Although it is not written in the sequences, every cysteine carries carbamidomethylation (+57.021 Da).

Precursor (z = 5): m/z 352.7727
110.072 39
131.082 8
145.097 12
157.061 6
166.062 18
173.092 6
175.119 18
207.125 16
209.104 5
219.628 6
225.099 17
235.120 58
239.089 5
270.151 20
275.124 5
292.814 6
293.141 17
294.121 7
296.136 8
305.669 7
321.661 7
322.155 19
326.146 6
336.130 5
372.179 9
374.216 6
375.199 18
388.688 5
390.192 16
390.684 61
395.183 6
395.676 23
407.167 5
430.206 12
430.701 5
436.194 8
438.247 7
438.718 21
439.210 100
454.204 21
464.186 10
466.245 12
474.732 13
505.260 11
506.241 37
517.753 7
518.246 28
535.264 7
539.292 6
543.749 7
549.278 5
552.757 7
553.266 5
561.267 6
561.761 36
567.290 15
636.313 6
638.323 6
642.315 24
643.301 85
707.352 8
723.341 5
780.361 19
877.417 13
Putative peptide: ATSHAGLSSAPHHMAQ(+0.98)R [near certain]
PTMs: deamidation on Q16 | Mass error: +2.9 ppm | Intensity explained: 66% | Protein's organism: Homo sapiens
Fragment matches:
110.072 39 immonium H
131.082 8 none
145.097 12 a2
157.061 6 none
166.062 18 none
173.092 6 b2
175.119 18 y1
207.125 16 internal PH-CO
209.104 5 internal HA
219.628 6 none
225.099 17 internal SH
235.120 58 internal PH
239.089 5 none
270.151 20 none
275.124 5 internal HH
292.814 6 none
293.141 17 y7+++
294.121 7 none
296.136 8 internal SHA
305.669 7 none
321.661 7 none
322.155 19 y5++
326.146 6 internal TSH
336.130 5 none
372.179 9 internal PHH
374.216 6 none
375.199 18 y3
388.688 5 none
390.192 16 none
390.684 61 y6++
395.183 6 none
395.676 23 none
407.167 5 none
430.206 12 none
430.701 5 y7-NH3++
436.194 8 none
438.247 7 none
438.718 21 none
439.210 100 y7++
454.204 21 none
464.186 10 none
466.245 12 none
474.732 13 y8++
505.260 11 none
506.241 37 y4
517.753 7 none
518.246 28 y9++
535.264 7 none
539.292 6 none
543.749 7 none
549.278 5 none
552.757 7 y10-H2O++
553.266 5 none
561.267 6 none
561.761 36 y10++
567.290 15 none
636.313 6 none
638.323 6 b7
642.315 24 none
643.301 85 y5
707.352 8 b8-H2O
723.341 5 none
780.361 19 y6
877.417 13 y7

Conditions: The sample comes from Homo sapiens. Protein cleavage by trypsin. Dissociation method: HCD.